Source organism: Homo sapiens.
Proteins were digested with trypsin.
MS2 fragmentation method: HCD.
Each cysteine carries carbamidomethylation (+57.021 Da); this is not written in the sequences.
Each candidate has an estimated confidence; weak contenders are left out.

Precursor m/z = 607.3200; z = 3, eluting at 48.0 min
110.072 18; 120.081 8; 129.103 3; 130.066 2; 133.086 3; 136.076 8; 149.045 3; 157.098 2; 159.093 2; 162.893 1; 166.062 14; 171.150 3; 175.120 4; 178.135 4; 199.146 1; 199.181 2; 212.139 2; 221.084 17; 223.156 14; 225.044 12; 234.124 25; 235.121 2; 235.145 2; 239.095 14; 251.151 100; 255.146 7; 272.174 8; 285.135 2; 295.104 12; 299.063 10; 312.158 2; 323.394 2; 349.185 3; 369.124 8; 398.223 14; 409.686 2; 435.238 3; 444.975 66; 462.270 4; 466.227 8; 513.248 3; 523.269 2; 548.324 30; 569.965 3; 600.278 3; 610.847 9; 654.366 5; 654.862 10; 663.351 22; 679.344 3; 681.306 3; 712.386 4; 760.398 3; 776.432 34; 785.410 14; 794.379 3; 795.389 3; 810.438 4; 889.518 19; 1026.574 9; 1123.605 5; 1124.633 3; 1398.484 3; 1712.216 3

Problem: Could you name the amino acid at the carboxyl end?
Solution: Arginine (R)

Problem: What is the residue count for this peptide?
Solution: Peptide length = 15 residues.

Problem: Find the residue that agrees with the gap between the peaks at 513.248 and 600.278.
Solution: The gap amounts to 87.030; the matching residue is serine (S) at residue mass 87.032.

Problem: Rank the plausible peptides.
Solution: LHFDSPPHLLDIYPR (0.99)

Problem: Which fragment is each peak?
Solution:
175.120: y1
272.174: y2
435.238: y3
548.324: y4
663.351: y5
776.432: y6
889.518: y7
1026.574: y8
610.847: y10(2+)
654.366: y11(2+)
785.410: y13(2+)
251.151: b2
398.223: b3
513.248: b4
600.278: b5
794.379: b7
466.227: b8(2+)
255.146: y2-NH3
223.156: a2
235.121: internal PH
285.135: internal HF
110.072: immonium H
120.081: immonium F
136.076: immonium Y

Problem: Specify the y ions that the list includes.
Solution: y1, y2, y3, y4, y5, y6, y7, y8, y10, y11 and y13.

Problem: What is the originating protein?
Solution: POC1 centriolar protein homolog B (POC1B, Q8TC44), residues 317 to 331.

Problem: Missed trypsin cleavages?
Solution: None.

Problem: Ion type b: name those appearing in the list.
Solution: b2, b3, b4, b5, b7 and b8.